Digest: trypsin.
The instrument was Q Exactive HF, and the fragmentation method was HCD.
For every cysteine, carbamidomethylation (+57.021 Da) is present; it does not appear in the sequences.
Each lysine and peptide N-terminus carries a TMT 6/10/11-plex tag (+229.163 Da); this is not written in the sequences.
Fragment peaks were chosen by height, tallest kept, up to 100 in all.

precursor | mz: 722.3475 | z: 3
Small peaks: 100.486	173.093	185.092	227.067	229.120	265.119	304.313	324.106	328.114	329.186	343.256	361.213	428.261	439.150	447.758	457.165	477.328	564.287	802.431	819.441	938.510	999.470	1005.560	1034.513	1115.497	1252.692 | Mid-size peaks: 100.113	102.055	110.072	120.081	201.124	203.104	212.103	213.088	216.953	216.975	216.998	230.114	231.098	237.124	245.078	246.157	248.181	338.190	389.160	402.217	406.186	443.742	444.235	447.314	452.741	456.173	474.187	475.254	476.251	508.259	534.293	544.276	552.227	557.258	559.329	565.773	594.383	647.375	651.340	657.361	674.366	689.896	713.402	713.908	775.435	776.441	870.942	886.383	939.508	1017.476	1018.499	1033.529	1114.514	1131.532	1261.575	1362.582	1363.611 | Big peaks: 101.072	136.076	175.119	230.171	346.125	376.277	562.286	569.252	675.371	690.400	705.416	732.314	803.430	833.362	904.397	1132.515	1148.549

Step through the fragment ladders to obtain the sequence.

Given a precursor m/z of 722.3475 and a charge of 3+, the neutral mass equals 2164.021 Da.

y series, reading in from the C-terminus, initial value water plus a proton (19.018):
y1 175.119: +156.101 = R
y2 246.157: +71.038 = A
y3 406.186: +160.029 = C(+57.02)
y4 569.252: +163.066 = Y
y5 732.314: +163.062 = Y
y6 833.362: +101.048 = T
y7 904.397: +71.035 = A
y8 1017.476: +113.079 = L/I
y9 1132.515: +115.039 = D
From the end of the y ladder to the whole peptide (MH+): 1032.51 = a stretch that the mass alone does not identify

b ions in order from the N-terminus, measured from a proton (1.007):
b1 361.213: +360.206 = M with the terminal +229.16
b2 475.254: +114.041 = N
b3 562.286: +87.032 = S
b4 675.371: +113.085 = L/I
b5 803.430: +128.059 = Q
b7 1033.529: +230.099 = a gap that fits E + T, or M + V (order open)
b8 1148.549: +115.020 = D

That gives MNSLQ(230.099 Da)DLATYYCAR; these steps do not settle the rest. Read L as L or I.

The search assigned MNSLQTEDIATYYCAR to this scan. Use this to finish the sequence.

- TE: calculated 230.090, observed 230.099
Total: 2164.013 Da calculated, 2164.021 Da from the precursor.

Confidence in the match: 99%
Peak identities: Q immonium 101.072, E immonium 102.055, Y immonium 136.076, internal-AT 173.093, y1 175.119, internal-SL 201.124, internal-TE-CO 203.104, internal-QT-H2O 212.103, internal-TE-H2O 213.088, internal-ED-H2O 227.067, internal-DI 229.120, internal-QT 230.114, tag ion 230.171, internal-TE 231.098, internal-TY-CO 237.124, internal-ED 245.078, y2 246.157, internal-TY 265.119, internal-TED-H2O 328.114, internal-TED 346.125, b1 361.213, y3-NH3 389.160, y3 406.186, internal-QTED 474.187, b2 475.254, a3 534.293, b3-H2O 544.276, y4-NH3 552.227, b3 562.286, y4 569.252, a4 647.375, b4-H2O 657.361, b4 675.371, y5 732.314, a5 775.435, b5 803.430, y6 833.362, y7-H2O 886.383, y7 904.397, y8-H2O 999.470, y8 1017.476, b7 1033.529, y9-NH3 1115.497, b8-NH3 1131.532, y9 1132.515, b8 1148.549